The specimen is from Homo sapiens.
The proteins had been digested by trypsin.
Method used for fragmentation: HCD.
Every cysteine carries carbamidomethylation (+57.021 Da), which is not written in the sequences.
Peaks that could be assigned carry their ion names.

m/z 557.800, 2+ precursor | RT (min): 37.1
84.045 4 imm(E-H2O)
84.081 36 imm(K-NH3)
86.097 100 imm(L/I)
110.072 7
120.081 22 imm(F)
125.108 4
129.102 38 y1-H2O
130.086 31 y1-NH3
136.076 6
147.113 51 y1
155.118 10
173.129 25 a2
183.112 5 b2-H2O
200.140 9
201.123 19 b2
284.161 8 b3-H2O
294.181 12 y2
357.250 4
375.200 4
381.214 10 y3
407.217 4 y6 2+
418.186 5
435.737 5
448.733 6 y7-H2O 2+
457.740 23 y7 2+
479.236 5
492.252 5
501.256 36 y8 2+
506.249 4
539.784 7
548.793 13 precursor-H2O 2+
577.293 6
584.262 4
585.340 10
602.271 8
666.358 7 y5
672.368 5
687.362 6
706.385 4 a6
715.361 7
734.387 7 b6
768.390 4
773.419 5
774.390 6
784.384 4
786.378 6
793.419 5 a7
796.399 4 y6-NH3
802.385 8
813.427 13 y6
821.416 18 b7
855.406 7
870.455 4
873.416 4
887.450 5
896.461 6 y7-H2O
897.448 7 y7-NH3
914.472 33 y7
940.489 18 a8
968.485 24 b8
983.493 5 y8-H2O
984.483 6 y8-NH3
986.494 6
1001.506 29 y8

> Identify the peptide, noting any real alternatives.
LSTFRESFK
Posterior probability: 99%
Alternatives: -
Apparently also in the isolation window: RTCPSLSPTSPLNNK, 3+, precursor 557.96. Ions: y3 375.200, b3 418.186, y5 585.340, b5 602.271, y6 672.368, b6 715.361, y7 773.419, b7 802.385